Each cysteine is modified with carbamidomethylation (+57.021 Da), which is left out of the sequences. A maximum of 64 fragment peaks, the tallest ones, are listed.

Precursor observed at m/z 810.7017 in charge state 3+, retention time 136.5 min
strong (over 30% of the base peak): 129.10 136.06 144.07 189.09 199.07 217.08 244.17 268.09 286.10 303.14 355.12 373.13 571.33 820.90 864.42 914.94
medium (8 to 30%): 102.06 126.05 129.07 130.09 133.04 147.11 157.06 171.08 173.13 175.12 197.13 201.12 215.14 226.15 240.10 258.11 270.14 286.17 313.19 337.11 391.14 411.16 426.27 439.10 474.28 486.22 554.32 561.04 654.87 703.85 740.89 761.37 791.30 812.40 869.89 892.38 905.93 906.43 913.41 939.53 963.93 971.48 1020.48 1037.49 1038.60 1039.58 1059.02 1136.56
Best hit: DTSSITSCGDGNVVKQEQLS[Phospho]PK (very high, 99%)
Elemental formula: C95H161N28O42PS; Precursor mass error: +2.1 ppm; Matched intensity: 68%; Residues the ladder does not order: D1-T2, C8-G9, G11-V13, K15-L19
Labelled peaks:
- imm E, 102.06
- y1-H2O, 129.10
- y1-NH3, 130.09
- imm C(cam), 133.04
- y1, 147.11
- SI-CO internal, 173.13
- a2, 189.09
- IT-H2O internal, 197.13
- b2-H2O, 199.07
- SI internal, 201.12
- IT internal, 215.14
- b2, 217.08
- y2-H2O, 226.15
- QE-H2O internal, 240.10
- y2, 244.17
- QE internal, 258.11
- b3-H2O, 286.10
- y3-H3PO4, 313.19
- b4-H2O, 373.13
- b4, 391.14
- y3, 411.16
- y4-H3PO4, 426.27
- b5-H2O, 486.22
- y5-H3PO4, 554.32
- y12-H3PO4(2+), 654.87
- y12(2+), 703.85
- y14-H3PO4(2+), 740.89
- y13(2+), 761.37
- y15-H3PO4(2+), 820.90
- y16-H3PO4(2+), 864.42
- y15(2+), 869.89
- y7-NH3, 892.38
- y16(2+), 913.41
- y17-H3PO4(2+), 914.94
- y8-H3PO4, 939.53
- y17(2+), 963.93
- y18-H3PO4(2+), 971.48
- y18(2+), 1020.48
- y8, 1037.49
- y9-H3PO4, 1038.60
- y9, 1136.56

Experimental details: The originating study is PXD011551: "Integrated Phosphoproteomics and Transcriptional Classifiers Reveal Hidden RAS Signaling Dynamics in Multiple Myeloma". The sample material stems from Homo sapiens. Sample details: health: multiple myeloma; strain: AMO-1; extract: phosphopeptide enrichment (Fe3+-IMAC). Cleavage enzyme: trypsin. Fragmentation: HCD; instrument: Q Exactive Plus.